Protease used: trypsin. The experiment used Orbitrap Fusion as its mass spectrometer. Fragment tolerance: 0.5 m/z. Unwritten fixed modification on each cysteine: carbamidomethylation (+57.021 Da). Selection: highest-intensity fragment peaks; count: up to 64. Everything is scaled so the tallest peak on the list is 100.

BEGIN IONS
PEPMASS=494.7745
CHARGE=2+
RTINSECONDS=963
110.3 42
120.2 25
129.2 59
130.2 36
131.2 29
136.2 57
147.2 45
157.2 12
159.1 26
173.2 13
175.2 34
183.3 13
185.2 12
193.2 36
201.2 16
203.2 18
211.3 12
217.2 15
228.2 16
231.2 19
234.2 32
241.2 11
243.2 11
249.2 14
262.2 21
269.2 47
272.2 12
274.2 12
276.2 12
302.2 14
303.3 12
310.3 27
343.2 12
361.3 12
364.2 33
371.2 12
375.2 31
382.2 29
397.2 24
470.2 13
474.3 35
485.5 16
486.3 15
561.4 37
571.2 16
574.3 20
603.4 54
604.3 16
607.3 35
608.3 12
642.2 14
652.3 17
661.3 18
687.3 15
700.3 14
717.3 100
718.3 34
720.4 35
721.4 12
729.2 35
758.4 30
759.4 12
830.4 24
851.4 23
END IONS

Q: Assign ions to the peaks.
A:
mz,ion
157.2,y1-18
159.1,b2
175.2,y1
272.2,b3
276.2,y2
302.2,y5^2
375.2,y3
474.3,y4
603.4,y5
604.3,y5+i
717.3,y6
718.3,y6+i
830.4,y7

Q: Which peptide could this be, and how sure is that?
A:
  SAINEVVTR - 90%
  EAAAAAAKASK - 5%
Another sequence also explains some of the peaks.

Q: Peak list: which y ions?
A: y1, y2, y3, y4, y5, y6 and y7.

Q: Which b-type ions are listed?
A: b2 and b3.